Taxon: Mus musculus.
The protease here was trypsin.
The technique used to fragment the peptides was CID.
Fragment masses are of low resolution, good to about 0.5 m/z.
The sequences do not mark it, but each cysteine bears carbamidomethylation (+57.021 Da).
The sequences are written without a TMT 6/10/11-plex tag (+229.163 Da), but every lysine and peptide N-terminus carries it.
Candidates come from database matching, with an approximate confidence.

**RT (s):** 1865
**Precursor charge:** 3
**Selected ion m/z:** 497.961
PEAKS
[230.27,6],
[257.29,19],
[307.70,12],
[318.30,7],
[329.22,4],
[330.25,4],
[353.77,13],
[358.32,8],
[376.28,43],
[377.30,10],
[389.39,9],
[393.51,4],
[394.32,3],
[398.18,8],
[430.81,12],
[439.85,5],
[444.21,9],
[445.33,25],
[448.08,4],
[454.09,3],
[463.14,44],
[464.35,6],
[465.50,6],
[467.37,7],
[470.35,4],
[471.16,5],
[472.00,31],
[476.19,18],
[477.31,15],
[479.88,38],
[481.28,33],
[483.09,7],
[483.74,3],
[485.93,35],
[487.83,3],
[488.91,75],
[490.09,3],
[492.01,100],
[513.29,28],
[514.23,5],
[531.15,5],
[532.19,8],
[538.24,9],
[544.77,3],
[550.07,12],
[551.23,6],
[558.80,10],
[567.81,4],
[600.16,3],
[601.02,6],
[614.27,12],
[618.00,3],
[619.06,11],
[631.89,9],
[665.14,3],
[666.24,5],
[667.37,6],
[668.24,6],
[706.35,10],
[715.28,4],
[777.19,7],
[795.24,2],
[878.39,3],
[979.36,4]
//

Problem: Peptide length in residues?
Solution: Peptide length = 11 residues.

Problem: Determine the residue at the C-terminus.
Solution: Lysine (K).

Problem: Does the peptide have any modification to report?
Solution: Nope.

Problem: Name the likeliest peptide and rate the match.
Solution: PGPGPAATTHK
Match confidence: very high

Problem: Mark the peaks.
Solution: [(257.29, "y2++"), (307.70, "y3++"), (353.77, "b6++"), (376.28, "y1"), (377.30, "y1 iso1"), (389.39, "b7++ or y10+++"), (430.81, "b8-H2O++"), (439.85, "b8++"), (481.28, "b3"), (492.01, "prec-H2O+++"), (513.29, "y2"), (514.23, "y2 iso1"), (538.24, "b4"), (558.80, "b10++"), (614.27, "y3"), (706.35, "b6"), (878.39, "b8")]